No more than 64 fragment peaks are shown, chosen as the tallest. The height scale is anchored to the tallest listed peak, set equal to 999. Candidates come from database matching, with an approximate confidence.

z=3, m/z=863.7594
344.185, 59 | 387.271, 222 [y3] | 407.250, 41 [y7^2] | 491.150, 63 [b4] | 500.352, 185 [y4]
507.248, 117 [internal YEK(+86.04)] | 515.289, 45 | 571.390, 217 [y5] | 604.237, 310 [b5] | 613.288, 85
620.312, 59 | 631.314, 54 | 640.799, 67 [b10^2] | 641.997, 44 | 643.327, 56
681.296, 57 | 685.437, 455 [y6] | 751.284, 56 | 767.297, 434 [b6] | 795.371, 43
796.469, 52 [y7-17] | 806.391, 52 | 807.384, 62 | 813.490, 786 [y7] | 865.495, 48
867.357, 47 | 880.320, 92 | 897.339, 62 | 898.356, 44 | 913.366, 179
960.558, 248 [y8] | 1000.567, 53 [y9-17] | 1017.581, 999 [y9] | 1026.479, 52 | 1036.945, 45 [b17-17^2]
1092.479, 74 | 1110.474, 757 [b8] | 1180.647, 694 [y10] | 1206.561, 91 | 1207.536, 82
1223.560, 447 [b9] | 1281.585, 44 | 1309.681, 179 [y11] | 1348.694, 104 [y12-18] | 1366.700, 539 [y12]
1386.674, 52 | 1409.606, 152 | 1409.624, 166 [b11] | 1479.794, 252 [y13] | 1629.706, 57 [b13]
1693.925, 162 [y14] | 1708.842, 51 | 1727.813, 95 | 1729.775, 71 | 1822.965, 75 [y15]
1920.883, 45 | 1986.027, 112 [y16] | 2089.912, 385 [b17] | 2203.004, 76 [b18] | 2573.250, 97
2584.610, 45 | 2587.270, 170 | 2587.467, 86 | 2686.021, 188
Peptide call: TNC(+57.02)DLYEK(+86.04)LGEYGFQNAILVR 90%
Modifications: carbamidomethylation on C3 and hydroxyisobutyrylation on K8
Precursor error: -0.7 ppm
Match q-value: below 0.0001
Protein: Albumin (Alb, P07724)
Neutral mass: 2588.256 Da

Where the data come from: Origin (species): Mus musculus. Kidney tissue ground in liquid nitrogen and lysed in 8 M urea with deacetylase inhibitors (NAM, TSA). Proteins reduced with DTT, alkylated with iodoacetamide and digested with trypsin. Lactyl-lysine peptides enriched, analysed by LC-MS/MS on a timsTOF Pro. Recorded for this sample: material: kidney. Peptides were produced with trypsin as the protease. The experiment used timsTOF Pro as its mass spectrometer. Fragments with a clear isotope pattern were recalculated as singly charged ions.